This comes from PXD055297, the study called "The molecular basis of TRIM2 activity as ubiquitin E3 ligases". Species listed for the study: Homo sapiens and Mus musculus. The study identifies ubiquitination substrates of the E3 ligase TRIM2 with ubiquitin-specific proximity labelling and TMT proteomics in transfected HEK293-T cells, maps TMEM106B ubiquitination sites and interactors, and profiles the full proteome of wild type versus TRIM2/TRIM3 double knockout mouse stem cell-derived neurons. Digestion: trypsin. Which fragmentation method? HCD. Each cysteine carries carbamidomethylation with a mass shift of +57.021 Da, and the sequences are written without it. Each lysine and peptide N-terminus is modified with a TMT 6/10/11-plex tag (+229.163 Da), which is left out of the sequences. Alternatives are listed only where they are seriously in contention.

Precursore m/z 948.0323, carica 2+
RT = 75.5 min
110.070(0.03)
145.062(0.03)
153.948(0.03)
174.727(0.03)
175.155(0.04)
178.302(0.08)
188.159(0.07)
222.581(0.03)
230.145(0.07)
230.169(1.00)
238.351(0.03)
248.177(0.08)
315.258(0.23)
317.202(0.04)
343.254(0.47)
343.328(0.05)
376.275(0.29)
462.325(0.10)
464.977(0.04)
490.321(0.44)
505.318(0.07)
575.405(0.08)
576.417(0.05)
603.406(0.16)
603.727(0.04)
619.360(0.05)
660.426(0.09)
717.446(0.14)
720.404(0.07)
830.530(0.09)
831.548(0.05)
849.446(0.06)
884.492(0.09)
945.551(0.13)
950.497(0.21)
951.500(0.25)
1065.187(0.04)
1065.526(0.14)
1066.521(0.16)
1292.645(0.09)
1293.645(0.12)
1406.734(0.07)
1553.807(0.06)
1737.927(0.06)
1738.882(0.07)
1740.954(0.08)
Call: LFIGGLN(+0.98)TETNEK
Chance of being right: 99%
Mods: deamidation on N7
Elemental formula: C79[13C]8H141N17[15N]2O27
Monoisotopic mass: 1894.0453 Da
Bond coverage: 12 of 12
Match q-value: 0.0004
Measured neutral mass: 1894.050 Da
Fragment matches: [(376.28, "y1"), (505.32, "y2"), (619.36, "y3"), (720.40, "y4"), (849.45, "y5"), (950.50, "y6"), (1065.53, "y7"), (1292.65, "y10"), (343.25, "b1"), (490.32, "b2"), (603.41, "b3"), (660.43, "b4"), (717.45, "b5"), (830.53, "b6"), (945.55, "b7"), (315.26, "a1"), (462.33, "a2"), (575.41, "a3"), (230.17, "whole tag"), (951.50, "y6 M+1"), (1066.52, "y7 M+1"), (1293.65, "y10 M+1")]